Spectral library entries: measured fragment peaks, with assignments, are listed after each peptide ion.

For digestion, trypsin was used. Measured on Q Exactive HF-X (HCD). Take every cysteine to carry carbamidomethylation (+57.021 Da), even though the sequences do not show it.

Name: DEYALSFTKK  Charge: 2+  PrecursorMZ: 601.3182
(110.073,4)
(120.083,3) <imm F>
(129.104,26) <y1-H2O>
(130.088,8) <y1-NH3>
(136.063,8)
(136.077,14) <imm Y>
(147.115,25) <y1>
(171.079,3)
(181.063,3)
(199.074,3)
(199.183,3)
(201.126,8)
(217.085,11) <a2>
(218.153,4)
(227.178,3)
(229.122,44)
(234.149,3)
(242.190,8)
(245.080,13) <b2>
(260.201,72)
(297.186,4)
(314.211,4)
(342.208,100)
(373.286,19)
(408.148,7) <b3>
(444.289,4)
(455.293,12)
(479.278,4) <y8++>
(486.372,11)
(558.370,11)
(574.955,3)
(584.378,4)
(593.336,13) <y5-NH3>
(610.365,7) <y5>
(644.406,7)
(723.451,8) <y6>
(743.477,4)
(794.489,10) <y7>
(957.554,7) <y8>
(970.552,4)
How sure: 99%

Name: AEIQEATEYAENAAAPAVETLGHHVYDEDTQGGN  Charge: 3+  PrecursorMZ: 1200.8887
(133.511,15)
(173.095,25) <a2>
(201.090,100) <b2>
(242.154,72) <int. IQ>
(258.112,38) <int. QE>
(300.936,16)
(312.123,15)
(314.176,49) <b3>
(329.150,43) <int. QEA>
(331.202,16)
(371.197,38) <int. EIQ>
(375.167,20) <y4>
(413.172,15)
(442.234,45) <b4>
(476.217,26) <y5>
(495.262,18)
(553.270,14) <b5-H2O>
(571.282,56) <b5>
(642.322,46) <b6>
(725.358,19) <b7-H2O>
(743.367,20) <b7>
(854.402,27) <b8-H2O>
(872.412,18) <b8>
(998.368,16)
(1011.464,20) <y19-NH3++>
(1019.974,57) <y19++>
(1035.477,16) <b9>
(1055.496,38) <y20++>
(1091.015,17) <y21++>
(1183.609,49)
(1184.052,17)
(1248.078,29) <y24++>
(1283.594,35) <y25++>
(1356.624,15) <y26-NH3++>
(1365.129,43) <y26++>
(1428.596,17) <y13>
(1429.649,25) <y27++>
(1480.177,26) <y28++>
(1515.697,20) <y29++>
(2038.939,18) <y19>
How sure: 99%